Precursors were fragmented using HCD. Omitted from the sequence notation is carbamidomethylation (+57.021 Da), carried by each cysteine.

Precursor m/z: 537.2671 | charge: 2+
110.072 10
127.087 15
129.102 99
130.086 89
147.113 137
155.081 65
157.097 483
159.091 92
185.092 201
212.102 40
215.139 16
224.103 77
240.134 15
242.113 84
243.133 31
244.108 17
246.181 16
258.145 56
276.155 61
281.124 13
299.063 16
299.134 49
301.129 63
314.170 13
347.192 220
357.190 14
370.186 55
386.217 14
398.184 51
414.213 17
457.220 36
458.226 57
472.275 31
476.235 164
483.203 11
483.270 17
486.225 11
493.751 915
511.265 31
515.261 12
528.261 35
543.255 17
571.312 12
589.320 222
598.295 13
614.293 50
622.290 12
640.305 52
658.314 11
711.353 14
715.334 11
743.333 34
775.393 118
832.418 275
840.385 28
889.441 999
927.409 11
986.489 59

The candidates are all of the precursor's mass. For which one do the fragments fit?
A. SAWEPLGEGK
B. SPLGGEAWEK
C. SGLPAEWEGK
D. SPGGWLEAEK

Option D. Count of matched b and y ions: 5 for A, 7 for B, 5 for C and 14 for D.

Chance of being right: 0.99
Assigned peaks: 127.087: int(PG-CO); 129.102: y1-H2O+; 130.086: y1-NH3+; 147.113: y1+; 155.081: int(PG); 157.097: a2+; 159.091: Imm-W; 185.092: b2+; 212.102: int(PGG); 215.139: int(LE-CO); 224.103: b3-H2O+; 242.113: b3+; 243.133: int(LE); 244.108: int(GW); 258.145: y2-H2O+; 276.155: y2+; 281.124: b4-H2O+; 299.134: b4+; 301.129: int(GGW); 314.170: int(LEA); 347.192: y3+; 357.190: int(GWL); 398.184: int(PGGW); 414.213: int(GGWL); 458.226: y4-H2O+; 476.235: y4+; 493.751: y9++; 511.265: int(PGGWL); 528.261: precursor-H2O++; 571.312: y5-H2O+; 589.320: y5+; 598.295: b6+; 640.305: int(PGGWLE); 775.393: y6+; 832.418: y7+; 889.441: y8+; 986.489: y9+